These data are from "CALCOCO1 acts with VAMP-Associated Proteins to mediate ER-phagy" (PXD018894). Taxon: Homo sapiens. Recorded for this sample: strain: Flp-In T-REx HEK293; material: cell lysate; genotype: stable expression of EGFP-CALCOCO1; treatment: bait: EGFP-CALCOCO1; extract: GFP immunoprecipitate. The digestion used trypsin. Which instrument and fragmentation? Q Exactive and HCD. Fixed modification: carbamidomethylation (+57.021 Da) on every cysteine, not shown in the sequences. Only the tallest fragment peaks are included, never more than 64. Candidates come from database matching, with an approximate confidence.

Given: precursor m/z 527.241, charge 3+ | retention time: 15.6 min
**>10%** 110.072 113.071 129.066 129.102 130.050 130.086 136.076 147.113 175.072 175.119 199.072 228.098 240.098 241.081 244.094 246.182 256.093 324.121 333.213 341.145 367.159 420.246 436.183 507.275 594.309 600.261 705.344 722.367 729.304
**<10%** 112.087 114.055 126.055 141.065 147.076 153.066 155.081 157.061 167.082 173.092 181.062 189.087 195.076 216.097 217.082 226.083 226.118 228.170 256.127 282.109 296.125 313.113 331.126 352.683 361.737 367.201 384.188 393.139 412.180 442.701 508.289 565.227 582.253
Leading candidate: [Delta:H(2)C(2)]-NDKSEEEQSSSSVK (prob. 90%)
Theoretical neutral mass: 1578.7009 Da | Explained intensity: 66% | Bond coverage: 12 of 13 | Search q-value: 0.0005 | Species: Homo sapiens
Identified fragments: 113.071 a1 | 129.102 y1-H2O | 130.086 y1-NH3 | 141.065 b1 | 147.076 internal SS-CO | 147.113 y1 | 157.061 internal SS-H2O | 175.072 internal SS | 189.087 internal SE-CO | 199.072 internal SE-H2O | 216.097 internal QS | 217.082 internal SE | 228.098 a2 | 228.170 y2-H2O | 246.182 y2 | 256.093 b2 | 333.213 y3 | 352.683 y7-H2O++ | 367.159 b3-NH3 | 384.188 b3 | 420.246 y4 | 507.275 y5 | 582.253 b5-H2O | 594.309 y6 | 600.261 b5 | 705.344 y7-NH3 | 722.367 y7 | 729.304 b6